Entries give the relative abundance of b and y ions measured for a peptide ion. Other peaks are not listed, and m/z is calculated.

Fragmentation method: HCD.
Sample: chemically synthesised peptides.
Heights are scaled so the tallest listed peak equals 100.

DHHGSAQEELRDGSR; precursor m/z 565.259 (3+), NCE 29
{253.093, 39} = b2
{319.172, 7} = y3
{352.196, 7} = y6 2+
{390.152, 9} = b3
{416.717, 3} = y7 2+
{481.239, 51} = y8 2+
{580.786, 3} = y10 2+
{624.302, 7} = y11 2+
{652.813, 75} = y12 2+
{688.303, 3} = b12 2+
{721.343, 100} = y13 2+

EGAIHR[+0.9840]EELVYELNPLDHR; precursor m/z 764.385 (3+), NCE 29
{175.119, 7} = y1
{258.108, 6} = b3
{312.178, 52} = y2
{319.174, 23} = y5 2+
{376.196, 14} = y6 2+
{427.205, 8} = y3
{432.738, 12} = y7 2+
{462.215, 8} = b8 2+
{497.259, 8} = y8 2+
{508.251, 6} = b5
{518.757, 21} = b9 2+
{540.289, 5} = y4
{568.291, 18} = b10 2+
{578.791, 22} = y9 2+
{628.325, 7} = y10 2+
{637.342, 100} = y5
{649.822, 8} = b11 2+
{665.337, 2} = b6
{714.344, 13} = b12 2+
{749.388, 5} = y12 2+
{751.385, 62} = y6
{794.379, 3} = b7
{813.910, 2} = y13 2+
{864.469, 36} = y7
{892.452, 5} = y14 2+
{923.422, 19} = b8
{960.982, 9} = y15 2+
{993.511, 28} = y8
{1036.506, 33} = b9
{1135.574, 34} = b10
{1156.575, 35} = y9
{1255.643, 6} = y10
{1298.638, 4} = b11
{1427.680, 7} = b12

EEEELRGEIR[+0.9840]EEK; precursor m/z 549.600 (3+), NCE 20
{147.113, 3} = y1
{259.092, 24} = b2
{276.155, 7} = y2
{281.645, 3} = y4 2+
{338.187, 9} = y5 2+
{405.198, 10} = y3
{431.219, 3} = y7 2+
{509.270, 72} = y8 2+
{543.259, 2} = b9 2+
{562.283, 23} = y4
{565.812, 100} = y9 2+
{630.333, 75} = y10 2+
{675.367, 19} = y5
{694.854, 83} = y11 2+
{759.376, 4} = y12 2+
{861.431, 10} = y7